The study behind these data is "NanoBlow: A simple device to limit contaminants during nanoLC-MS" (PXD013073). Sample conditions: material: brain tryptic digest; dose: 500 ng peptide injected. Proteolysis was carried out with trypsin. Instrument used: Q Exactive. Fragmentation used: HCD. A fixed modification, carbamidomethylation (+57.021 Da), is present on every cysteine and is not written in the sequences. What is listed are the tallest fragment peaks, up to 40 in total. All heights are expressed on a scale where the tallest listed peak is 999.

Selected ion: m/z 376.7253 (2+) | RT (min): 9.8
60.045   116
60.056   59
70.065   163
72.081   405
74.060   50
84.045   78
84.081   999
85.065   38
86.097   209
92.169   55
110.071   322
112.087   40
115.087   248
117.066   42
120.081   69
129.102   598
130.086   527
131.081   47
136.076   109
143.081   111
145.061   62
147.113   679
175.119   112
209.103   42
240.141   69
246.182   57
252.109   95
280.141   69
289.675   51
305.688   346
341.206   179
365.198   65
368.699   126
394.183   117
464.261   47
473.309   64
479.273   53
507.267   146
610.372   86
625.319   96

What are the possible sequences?
* AAHNLVK (prob. 0.99)

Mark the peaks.
84.081: imm. K-NH3; 147.113: y1; 129.102: y1-H2O; 130.086: y1-NH3; 72.081: imm. V; 305.688: y5^2; 110.071: imm. H; 115.087: a2; 86.097: imm. L/I; 341.206: y6^2; 507.267: b5; 394.183: b4; 143.081: b2; 252.109: internal-HN; 610.372: y5; 280.141: b3; 473.309: y4; 246.182: y2; 479.273: a5; 464.261: internal-HNLV; 209.103: internal-AH

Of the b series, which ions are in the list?
b2, b3, b4 and b5.

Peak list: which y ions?
y1, y2, y4, y5 and y6.

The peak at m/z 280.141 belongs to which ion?
For m/z 280.141, the assignment is b3: the first 3 residues (AAH), charge 1+.